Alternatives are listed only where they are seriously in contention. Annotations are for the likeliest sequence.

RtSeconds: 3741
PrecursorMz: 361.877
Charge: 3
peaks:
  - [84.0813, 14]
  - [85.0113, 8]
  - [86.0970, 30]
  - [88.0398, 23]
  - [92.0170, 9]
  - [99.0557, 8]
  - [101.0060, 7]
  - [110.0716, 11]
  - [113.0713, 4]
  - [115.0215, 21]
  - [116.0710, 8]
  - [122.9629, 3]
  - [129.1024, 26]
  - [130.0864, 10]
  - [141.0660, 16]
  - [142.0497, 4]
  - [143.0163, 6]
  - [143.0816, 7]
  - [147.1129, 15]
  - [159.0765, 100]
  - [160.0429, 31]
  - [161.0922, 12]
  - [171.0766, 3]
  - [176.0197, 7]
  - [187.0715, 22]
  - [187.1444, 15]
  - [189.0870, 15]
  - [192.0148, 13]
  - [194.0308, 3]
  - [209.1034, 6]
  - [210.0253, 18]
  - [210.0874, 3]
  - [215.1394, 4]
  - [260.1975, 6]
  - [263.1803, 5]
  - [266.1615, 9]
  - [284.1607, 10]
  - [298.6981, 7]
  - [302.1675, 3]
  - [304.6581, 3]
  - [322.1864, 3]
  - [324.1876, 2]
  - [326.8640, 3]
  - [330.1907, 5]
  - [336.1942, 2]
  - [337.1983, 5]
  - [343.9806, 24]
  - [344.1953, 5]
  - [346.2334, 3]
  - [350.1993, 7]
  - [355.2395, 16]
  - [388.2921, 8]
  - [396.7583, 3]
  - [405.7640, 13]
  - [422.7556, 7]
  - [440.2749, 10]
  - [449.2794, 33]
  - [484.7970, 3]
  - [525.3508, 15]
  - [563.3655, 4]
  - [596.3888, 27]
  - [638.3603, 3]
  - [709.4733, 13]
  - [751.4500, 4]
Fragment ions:
y1 +K: 147.1129
y2 +I: 260.1975
y3 +K: 388.2921
y4 +H: 525.3508
y4(2+): 263.1803
y5 +A: 596.3888
y5(2+): 298.6981
y6 +L: 709.4733
y6(2+): 355.2395
y7(2+) +T: 405.7640
y8(2+) +S: 449.2794
y9(2+) +A: 484.7970
b2 +DA: 187.0715
y1-H2O: 129.1024
y1-NH3: 130.0864
y7-H2O(2+): 396.7583
y8-H2O(2+): 440.2749
a1: 88.0398
a2: 159.0765
internal ST-CO: 161.0922
internal ST-H2O: 171.0766
internal TL-CO: 187.1444
internal ST: 189.0870
internal AH: 209.1034
internal TL: 215.1394
internal HK: 266.1615
internal LAH: 322.1864
internal AHK: 337.1983
imm(K-NH3): 84.0813
imm(L/I): 86.0970
imm(H): 110.0716
Plausible peptides: {"DASTLAHKIK": "very strong, 99%"}
Modifications: none
Chemical formula: C47H82N14O15
Calculated mass: 1082.6084 Da
Share of listed intensity explained: 65%
From protein: Alkyl hydroperoxide reductase C (ahpC, P0A0B5)
Organism: Staphylococcus aureus
Order taken from the database: none

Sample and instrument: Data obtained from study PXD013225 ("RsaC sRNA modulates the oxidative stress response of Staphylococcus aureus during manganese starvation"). The analysed material came from Staphylococcus aureus. Sample conditions: material: cytoplasmic proteins; method: label-free nanoLC-MS/MS. Protease used: trypsin.